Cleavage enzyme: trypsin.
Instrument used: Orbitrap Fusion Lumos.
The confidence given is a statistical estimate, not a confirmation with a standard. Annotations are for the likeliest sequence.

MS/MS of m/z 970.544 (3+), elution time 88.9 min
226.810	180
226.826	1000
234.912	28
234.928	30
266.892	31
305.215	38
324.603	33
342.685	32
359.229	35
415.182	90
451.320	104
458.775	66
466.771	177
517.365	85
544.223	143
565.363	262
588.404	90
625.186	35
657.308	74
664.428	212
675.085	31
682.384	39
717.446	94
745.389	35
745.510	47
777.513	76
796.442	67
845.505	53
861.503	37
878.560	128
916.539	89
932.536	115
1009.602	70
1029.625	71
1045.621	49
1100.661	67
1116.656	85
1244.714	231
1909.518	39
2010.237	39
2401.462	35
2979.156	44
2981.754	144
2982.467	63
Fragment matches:
565.363 y(2)
664.428 y(3)
544.223 PTTDE internal
878.560 y(5)
451.320 y(1)
717.446 b(4)
415.182 PTTD internal
588.404 b(3)
916.539 b(6)
517.365 b(2)
777.513 y(4)
657.308 PTTDEL internal
1029.625 b(7)
1100.661 b(8)
845.505 b(5)
305.215 whole tag
Top candidate: (tmtpro)-VLAEQALAQPTTDELM(ox)TLVNK(tmtpro)
Match confidence: high, 98%
Formula: C115[13C]14H219N27[15N]4O41S
Observed mass: 2908.610 Da
Order taken from the database: V1-L2, Q9-M16